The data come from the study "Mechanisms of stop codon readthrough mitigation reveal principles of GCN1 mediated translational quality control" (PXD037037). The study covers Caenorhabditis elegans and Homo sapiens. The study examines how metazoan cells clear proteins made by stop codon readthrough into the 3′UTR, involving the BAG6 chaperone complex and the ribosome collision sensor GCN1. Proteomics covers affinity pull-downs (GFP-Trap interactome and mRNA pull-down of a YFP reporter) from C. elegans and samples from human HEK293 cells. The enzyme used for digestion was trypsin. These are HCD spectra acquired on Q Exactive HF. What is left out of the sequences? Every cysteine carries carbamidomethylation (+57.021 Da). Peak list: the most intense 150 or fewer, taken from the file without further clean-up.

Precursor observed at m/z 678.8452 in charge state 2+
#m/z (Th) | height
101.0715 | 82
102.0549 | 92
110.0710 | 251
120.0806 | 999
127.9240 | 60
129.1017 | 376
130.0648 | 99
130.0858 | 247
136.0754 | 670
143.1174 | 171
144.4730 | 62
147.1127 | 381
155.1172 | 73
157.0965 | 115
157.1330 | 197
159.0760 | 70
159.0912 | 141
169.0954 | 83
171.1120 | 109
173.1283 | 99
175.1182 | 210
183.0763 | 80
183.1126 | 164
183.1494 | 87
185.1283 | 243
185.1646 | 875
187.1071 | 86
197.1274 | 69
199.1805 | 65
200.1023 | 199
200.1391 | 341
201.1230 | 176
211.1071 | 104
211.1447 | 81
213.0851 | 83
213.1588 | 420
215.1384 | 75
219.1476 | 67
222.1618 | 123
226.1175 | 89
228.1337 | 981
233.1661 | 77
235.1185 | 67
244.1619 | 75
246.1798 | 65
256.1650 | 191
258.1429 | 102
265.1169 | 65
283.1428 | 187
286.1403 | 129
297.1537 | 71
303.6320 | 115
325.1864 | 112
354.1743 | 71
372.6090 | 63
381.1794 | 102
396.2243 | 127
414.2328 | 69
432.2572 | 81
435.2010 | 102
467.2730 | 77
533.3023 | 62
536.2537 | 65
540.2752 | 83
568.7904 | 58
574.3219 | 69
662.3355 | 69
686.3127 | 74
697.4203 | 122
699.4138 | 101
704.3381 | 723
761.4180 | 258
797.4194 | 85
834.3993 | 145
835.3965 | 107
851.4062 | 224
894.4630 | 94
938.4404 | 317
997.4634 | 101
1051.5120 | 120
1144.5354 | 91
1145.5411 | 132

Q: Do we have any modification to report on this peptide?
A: No, none.

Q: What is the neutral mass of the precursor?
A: 1355.676 Da, obtained as 2 × (m/z − 1.00728).

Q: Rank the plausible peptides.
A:
  IVFYGDETWVK | 99%

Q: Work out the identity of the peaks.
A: 120.0806 is immonium F, 185.1646 is a2, 136.0754 is immonium Y, 213.1588 is b2, 147.1127 is y1, 129.1017 is y1-H2O, 130.0858 is y1-NH3, 834.3993 is y7, 159.0912 is immonium W, 835.3965 is y7 iso1, 997.4634 is y8, 102.0549 is immonium E, 1144.5354 is y9, 432.2572 is y3, 246.1798 is y2, 533.3023 is y4